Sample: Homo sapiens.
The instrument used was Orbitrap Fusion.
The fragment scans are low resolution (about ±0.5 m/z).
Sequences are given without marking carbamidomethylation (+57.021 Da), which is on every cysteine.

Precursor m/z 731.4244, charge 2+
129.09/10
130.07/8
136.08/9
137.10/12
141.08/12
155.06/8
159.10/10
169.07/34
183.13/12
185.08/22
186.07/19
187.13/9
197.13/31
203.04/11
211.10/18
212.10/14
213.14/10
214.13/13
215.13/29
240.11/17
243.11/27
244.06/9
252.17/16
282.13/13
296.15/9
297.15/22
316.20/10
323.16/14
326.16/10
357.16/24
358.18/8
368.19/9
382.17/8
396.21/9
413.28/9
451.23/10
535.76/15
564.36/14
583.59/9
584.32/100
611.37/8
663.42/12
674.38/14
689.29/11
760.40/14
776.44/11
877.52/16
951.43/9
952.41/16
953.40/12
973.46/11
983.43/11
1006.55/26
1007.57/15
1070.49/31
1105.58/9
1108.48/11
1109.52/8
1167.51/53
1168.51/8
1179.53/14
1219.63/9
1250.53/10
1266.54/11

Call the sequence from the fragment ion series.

Precursor: m/z 731.4244; charge: 2+; neutral mass: 1460.834 Da.

y series (read from the C-terminus; start 19.018, water plus a proton):
y 155.06: +136.04 = a stretch of undetermined residues
y 252.17: +97.11 = P
y 323.16: +70.99 = A
y 451.23: +128.07 = K/Q
y 564.36: +113.13 = L/I
y 663.42: +99.06 = V
y 776.44: +113.02 = L/I
y 877.52: +101.08 = T
y 1006.55: +129.03 = E
y 1105.58: +99.03 = V
y 1219.63: +114.05 = N
From the final y ion to the whole peptide (MH+): 242.21 = a gap that fits E + L/I, or K/Q + N (order open)

Start at 1.007 (a proton) and follow the b series from the N-terminus:
b2 243.11: +242.10 = a gap that fits E + L/I, or K/Q + N (order open)
b3 357.16: +114.05 = N

Together the steps give [gap 242.10]NVETLVL(K/Q)AP[gap 136.04], with each open stretch written as its mass. Any L could be I.

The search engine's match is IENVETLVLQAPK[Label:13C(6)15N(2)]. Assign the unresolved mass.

242.10 = IE (calculated 242.127)
136.04 = K[Label:13C(6)15N(2)] (calculated 136.109)
Whole peptide: calculated 1460.833 Da, measured 1460.834.

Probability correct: 99%
Assignments: y1 at 155.06, y2 at 252.17, y3 at 323.16, y4 at 451.23, y5 at 564.36, y6 at 663.42, y7 at 776.44, y8 at 877.52, y9 at 1006.55, y10 at 1105.58, y11 at 1219.63, b2 at 243.11, b3 at 357.16, y1-H2O at 137.10, a2 at 215.13, b3 isotope at 358.18, y9 isotope at 1007.57